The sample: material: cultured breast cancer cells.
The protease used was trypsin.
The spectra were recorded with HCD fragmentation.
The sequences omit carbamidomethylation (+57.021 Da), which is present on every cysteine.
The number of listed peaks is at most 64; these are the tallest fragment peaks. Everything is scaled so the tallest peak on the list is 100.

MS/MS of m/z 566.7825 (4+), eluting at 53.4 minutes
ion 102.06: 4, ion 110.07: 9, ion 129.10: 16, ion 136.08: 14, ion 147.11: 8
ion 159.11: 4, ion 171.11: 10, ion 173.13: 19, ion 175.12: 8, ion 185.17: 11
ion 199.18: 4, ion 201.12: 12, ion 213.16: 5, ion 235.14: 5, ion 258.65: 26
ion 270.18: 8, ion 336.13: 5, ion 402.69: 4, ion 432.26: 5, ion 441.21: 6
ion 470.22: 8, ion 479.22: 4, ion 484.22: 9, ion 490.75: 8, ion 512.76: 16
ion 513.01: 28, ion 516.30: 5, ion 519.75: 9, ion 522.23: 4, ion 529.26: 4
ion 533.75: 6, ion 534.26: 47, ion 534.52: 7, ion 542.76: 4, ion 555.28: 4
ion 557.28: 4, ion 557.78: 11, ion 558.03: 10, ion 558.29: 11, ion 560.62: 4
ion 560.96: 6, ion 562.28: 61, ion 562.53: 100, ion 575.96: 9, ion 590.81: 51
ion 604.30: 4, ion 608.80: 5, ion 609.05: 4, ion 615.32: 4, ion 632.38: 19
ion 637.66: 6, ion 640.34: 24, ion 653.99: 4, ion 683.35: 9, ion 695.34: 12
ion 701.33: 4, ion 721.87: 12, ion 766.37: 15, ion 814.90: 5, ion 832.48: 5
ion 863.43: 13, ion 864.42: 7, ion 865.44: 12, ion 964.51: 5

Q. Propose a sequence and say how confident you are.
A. ESHGKPGEYVLSVYSDGQRR
P(correct): 99%

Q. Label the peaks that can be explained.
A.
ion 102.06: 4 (a_1), ion 110.07: 9 (immonium H), ion 129.10: 16 (unknown), ion 136.08: 14 (immonium Y), ion 147.11: 8 (unknown)
ion 159.11: 4 (unknown), ion 171.11: 10 (unknown), ion 173.13: 19 (internal LS-CO), ion 175.12: 8 (y_1), ion 185.17: 11 (internal VL-CO)
ion 199.18: 4 (unknown), ion 201.12: 12 (internal LS), ion 213.16: 5 (internal VL), ion 235.14: 5 (unknown), ion 258.65: 26 (y_4(2+))
ion 270.18: 8 (unknown), ion 336.13: 5 (b_3-H2O), ion 402.69: 4 (b_8-H2O(2+)), ion 432.26: 5 (unknown), ion 441.21: 6 (y_7(2+))
ion 470.22: 8 (unknown), ion 479.22: 4 (unknown), ion 484.22: 9 (b_9-H2O(2+)), ion 490.75: 8 (y_8(2+)), ion 512.76: 16 (y_18(4+))
ion 513.01: 28 (y_18(4+) M+1), ion 516.30: 5 (y_4), ion 519.75: 9 (unknown), ion 522.23: 4 (b_5-NH3), ion 529.26: 4 (unknown)
ion 533.75: 6 (b_10-H2O(2+)), ion 534.26: 47 (y_9(2+)), ion 534.52: 7 (y_19(4+)), ion 542.76: 4 (b_10(2+)), ion 555.28: 4 (unknown)
ion 557.28: 4 (unknown), ion 557.78: 11 (unknown), ion 558.03: 10 (unknown), ion 558.29: 11 (unknown), ion 560.62: 4 (unknown)
ion 560.96: 6 (unknown), ion 562.28: 61 (precursor-H2O(4+)), ion 562.53: 100 (precursor-NH3(4+)), ion 575.96: 9 (y_15(3+)), ion 590.81: 51 (y_10(2+))
ion 604.30: 4 (unknown), ion 608.80: 5 (unknown), ion 609.05: 4 (unknown), ion 615.32: 4 (unknown), ion 632.38: 19 (unknown)
ion 637.66: 6 (y_17(3+)), ion 640.34: 24 (y_11(2+)), ion 653.99: 4 (unknown), ion 683.35: 9 (y_18(3+)), ion 695.34: 12 (unknown)
ion 701.33: 4 (y_6-NH3), ion 721.87: 12 (y_12(2+)), ion 766.37: 15 (unknown), ion 814.90: 5 (y_14(2+)), ion 832.48: 5 (unknown)
ion 863.43: 13 (y_15(2+)), ion 864.42: 7 (unknown), ion 865.44: 12 (unknown), ion 964.51: 5 (unknown)